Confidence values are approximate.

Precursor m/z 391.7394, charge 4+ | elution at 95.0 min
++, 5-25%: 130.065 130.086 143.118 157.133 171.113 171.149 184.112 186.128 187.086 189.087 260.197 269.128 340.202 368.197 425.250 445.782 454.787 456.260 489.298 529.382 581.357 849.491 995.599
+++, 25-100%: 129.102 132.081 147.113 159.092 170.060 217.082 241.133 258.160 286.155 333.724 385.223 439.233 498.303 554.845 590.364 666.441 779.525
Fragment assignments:
y1+: 147.113
y2+: 260.197
y4+: 529.382
y5+: 666.441
y5++: 333.724
y6+: 779.525
y7++: 454.787
y8+: 995.599
y8++: 498.303
y9++: 554.845
y10++: 590.364
b2+: 286.155
b3+: 385.223
b4+: 456.260
y1-H2O+: 129.102
y1-NH3+: 130.086
y7-H2O++: 445.782
y8-H2O++: 489.298
y10-H2O++: 581.357
a2+: 258.160
VA-CO internal: 143.118
VA internal: 171.113
SE-CO internal: 189.087
SE internal: 217.082
W immonium: 159.092
Rank 1: WVVALSELHRILK
Probability correct: 99%
Modified residues: none | Elemental formula: C74H122N20O17 | Monoisotopic mass: 1562.9297 Da | Precursor mass error: -0.8 ppm | Share of listed intensity explained: 72% | Backbone bonds with an ion: 10 of 12 | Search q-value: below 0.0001 | Neutral mass: 1562.928 Da

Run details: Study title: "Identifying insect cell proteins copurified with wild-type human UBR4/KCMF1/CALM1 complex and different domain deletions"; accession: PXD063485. Sample from Trichoplusia ni. Proteolysis was carried out with trypsin. Mass spectrometer: Orbitrap Exploris 480. Fragmentation method: HCD.